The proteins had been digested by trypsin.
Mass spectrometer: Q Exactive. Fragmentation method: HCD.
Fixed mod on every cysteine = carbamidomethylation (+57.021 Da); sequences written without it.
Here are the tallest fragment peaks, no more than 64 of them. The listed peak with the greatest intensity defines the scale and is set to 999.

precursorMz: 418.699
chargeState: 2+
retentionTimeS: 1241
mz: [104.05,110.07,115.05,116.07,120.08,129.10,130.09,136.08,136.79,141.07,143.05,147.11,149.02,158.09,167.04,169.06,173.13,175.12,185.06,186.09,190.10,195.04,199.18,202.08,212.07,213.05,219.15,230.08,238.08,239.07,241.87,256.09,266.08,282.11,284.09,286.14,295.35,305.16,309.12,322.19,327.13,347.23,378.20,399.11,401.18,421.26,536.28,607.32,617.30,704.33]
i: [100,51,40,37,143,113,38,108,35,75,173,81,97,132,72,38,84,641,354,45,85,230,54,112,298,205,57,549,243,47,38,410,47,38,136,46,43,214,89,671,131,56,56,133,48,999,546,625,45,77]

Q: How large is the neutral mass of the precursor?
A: Subtract 1.00728 from the m/z and multiply the result by 2: 835.383 Da.

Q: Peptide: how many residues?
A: Residue count: 7.

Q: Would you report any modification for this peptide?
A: No, none.

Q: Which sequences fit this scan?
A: DNADVFR - confident

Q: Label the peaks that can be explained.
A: 120.08 imm. F, 158.09 y1-NH3, 175.12 y1, 186.09 internal NA, 202.08 a2, 212.07 b2-H2O, 213.05 b2-NH3, 230.08 b2, 284.09 b3-NH3, 286.14 internal ADV, 305.16 y2-NH3, 322.19 y2, 399.11 b4-NH3, 421.26 y3, 536.28 y4, 607.32 y5, 704.33 y6-NH3

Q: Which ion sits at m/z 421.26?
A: At m/z 421.26 the ion is y3, which denotes the last 3 residues (VFR), charge 1+.

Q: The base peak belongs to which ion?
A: Peak m/z 421.26 -> y3: the last 3 residues (VFR), charge 1+.

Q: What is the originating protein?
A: Complement C5 isoform X1 (c5, A0A1S3PRG9), residues 645 to 651.